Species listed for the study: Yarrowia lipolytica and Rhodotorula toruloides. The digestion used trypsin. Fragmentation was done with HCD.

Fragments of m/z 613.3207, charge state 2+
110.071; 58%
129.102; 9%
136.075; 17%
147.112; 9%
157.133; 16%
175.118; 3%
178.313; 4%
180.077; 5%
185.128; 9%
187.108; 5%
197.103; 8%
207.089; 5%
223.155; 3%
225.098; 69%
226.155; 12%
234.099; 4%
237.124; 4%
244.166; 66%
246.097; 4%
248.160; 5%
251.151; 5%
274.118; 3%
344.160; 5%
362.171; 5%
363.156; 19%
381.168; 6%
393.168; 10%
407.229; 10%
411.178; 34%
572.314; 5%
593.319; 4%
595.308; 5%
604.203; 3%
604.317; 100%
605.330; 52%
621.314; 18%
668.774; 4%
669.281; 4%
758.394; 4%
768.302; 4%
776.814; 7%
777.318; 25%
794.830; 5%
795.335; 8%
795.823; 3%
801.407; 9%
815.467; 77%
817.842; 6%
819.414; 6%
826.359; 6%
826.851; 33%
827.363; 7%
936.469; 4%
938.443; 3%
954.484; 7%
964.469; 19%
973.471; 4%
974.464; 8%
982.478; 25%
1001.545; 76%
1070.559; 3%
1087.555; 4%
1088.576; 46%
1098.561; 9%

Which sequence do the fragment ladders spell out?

From precursor m/z 613.3207 and charge 2+, the neutral mass comes to 1224.627 Da.

Take water plus a proton (19.018) as the start and read the y series from the C-terminus:
y1 147.112: +128.094 = K
y2 244.166: +97.054 = P
y3 407.229: +163.063 = Y
y5 605.330: +198.101 = a gap that may be P + T (this step gives no order)
y7 815.467: +210.137 = a gap that may be L/I + P (this step gives no order)
y8 1001.545: +186.078 = W
y9 1088.576: +87.031 = S
Delta mass, final y ion to intact peptide (MH+): 137.06 = H

Reading the b ions from the N-terminus, with a proton (1.007) as the start:
b2 225.098: +224.091 = a gap that may be H + S (this step gives no order)
b3 411.178: +186.080 = W
b5 621.314: +210.136 = a gap that may be L/I + P (this step gives no order)
b7 819.414: +198.100 = a gap that may be P + T (this step gives no order)
b8 982.478: +163.064 = Y
End of the b ladder to MH+ - H2O: 225.15 = a gap that may be K + P (this step gives no order)

Combined: HSW{210.136}{198.100}YPK. These steps give only the mass of each gap.

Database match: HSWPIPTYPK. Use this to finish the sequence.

Gap 210.136 -> PI (210.137)
Gap 198.100 -> PT (198.100)
Calculated mass 1224.629 Da; observed 1224.627 Da.

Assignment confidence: high
Interpreted peaks: prec-H2O++ at 604.317 | y7 at 815.467 | y8 at 1001.545 | b2 at 225.098 | y2 at 244.166 | immonium H at 110.071 | y5 at 605.330 | y9 at 1088.576 | b3 at 411.178 | b8 at 982.478 | b8-H2O at 964.469 | b5 at 621.314 | immonium Y at 136.075 | y2-H2O at 226.155 | b3-H2O at 393.168 | y3 at 407.229 | b7-H2O at 801.407 | y1 at 147.112 | y1-H2O at 129.102 | a2 at 197.103 | a8 at 954.484 | b7 at 819.414 | b2-H2O at 207.089 | int PTY at 362.171 | int PTY-H2O at 344.160 | a5 at 593.319 | y9-H2O at 1070.559 | int SW at 274.118